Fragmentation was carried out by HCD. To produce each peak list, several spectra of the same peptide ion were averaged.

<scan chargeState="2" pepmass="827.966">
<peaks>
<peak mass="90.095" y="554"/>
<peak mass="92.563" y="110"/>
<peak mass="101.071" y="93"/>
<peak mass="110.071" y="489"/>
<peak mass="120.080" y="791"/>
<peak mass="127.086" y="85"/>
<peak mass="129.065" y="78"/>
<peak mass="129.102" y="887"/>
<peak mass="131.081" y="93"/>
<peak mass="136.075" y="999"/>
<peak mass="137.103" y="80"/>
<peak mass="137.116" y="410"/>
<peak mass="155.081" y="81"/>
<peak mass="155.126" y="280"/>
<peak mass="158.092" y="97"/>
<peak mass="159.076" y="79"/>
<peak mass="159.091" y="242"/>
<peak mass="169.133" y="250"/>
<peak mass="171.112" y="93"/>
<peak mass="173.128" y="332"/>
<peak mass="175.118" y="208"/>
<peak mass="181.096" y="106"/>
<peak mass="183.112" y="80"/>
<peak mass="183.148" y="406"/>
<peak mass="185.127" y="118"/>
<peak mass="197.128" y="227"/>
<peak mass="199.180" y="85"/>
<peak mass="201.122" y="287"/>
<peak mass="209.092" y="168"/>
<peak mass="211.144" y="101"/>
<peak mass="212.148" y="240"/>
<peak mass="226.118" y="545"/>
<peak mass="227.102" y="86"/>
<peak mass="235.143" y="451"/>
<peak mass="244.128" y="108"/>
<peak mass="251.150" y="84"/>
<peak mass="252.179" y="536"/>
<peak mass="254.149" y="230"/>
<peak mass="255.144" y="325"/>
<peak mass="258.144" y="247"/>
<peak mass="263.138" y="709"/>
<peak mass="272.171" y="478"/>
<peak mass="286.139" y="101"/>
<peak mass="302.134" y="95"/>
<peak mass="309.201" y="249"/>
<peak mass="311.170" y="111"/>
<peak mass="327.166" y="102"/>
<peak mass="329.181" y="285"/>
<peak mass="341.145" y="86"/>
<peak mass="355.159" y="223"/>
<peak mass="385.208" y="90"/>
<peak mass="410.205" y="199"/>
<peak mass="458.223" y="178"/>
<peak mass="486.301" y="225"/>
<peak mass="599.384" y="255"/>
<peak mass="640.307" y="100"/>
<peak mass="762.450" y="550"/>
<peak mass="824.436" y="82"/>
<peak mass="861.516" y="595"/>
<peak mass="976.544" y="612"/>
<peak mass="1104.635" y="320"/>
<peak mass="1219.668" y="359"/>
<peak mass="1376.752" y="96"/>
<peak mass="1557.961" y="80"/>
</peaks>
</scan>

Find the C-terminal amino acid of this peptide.
Arginine, R.

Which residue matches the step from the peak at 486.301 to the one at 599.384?
The gap is 113.083, which matches leucine or isoleucine (L/I), residue mass 113.084.

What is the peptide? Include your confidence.
* ASLGVDK(+8.01)DVYLTIPR (confidence 99%)

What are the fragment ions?
175.118	y1
486.301	y4
599.384	y5
762.450	y6
861.516	y7
976.544	y8
159.076	b2
329.181	b4
158.092	y1-NH3
255.144	y2-NH3
254.149	b3-H2O
311.170	b4-H2O
131.081	a2
258.144	int SLG
385.208	int LGVD
136.075	Imm-Y

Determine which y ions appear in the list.
y1, y4, y5, y6, y7 and y8.

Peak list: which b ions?
b2 and b4.

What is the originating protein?
D-alanyl-D-alanine carboxypeptidase DacA (dacA, P0AEB2), residues 317 to 331.